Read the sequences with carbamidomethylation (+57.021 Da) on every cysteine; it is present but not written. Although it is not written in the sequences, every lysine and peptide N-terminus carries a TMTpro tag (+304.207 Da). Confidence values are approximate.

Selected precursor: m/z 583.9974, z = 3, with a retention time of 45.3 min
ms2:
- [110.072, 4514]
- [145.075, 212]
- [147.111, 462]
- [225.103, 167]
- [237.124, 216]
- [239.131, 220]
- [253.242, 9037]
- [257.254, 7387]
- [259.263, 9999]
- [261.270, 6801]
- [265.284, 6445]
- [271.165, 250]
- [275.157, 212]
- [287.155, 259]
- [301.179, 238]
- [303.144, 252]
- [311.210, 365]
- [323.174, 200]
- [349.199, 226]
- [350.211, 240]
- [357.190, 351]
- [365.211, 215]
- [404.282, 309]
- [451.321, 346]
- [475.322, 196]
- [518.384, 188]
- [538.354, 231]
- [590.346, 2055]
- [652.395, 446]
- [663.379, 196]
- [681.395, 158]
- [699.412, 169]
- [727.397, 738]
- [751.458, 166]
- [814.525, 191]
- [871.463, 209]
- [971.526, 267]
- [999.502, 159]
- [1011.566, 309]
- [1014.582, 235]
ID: VADHSGQVNSK, 0.99
PTMs: only the fixed ones
Molecular formula: C62[13C]14H126N18[15N]4O24
Calculated mass: 1748.9666 Da
Mass error: +2.1 ppm
Share of listed intensity explained: 18%
Bonds covered: 9 of 10
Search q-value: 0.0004
Measured neutral mass: 1748.970 Da
Residues the ladder does not order: S5-G6
Ions assigned: H immonium (110.072) | b3 (590.346) | b4 (727.397) | y3 (652.395) | y1 (451.321) | b1 (404.282) | a7 (971.526) | y2 (538.354) | b6 (871.463) | b2 (475.322) | a4 (699.412) | y4 (751.458) | b7 (999.502)

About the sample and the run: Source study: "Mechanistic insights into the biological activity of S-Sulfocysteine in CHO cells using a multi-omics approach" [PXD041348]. Taxonomy: Cricetulus griseus. Protease used: trypsin. The mass spectrometer used for acquisition was timsTOF Pro.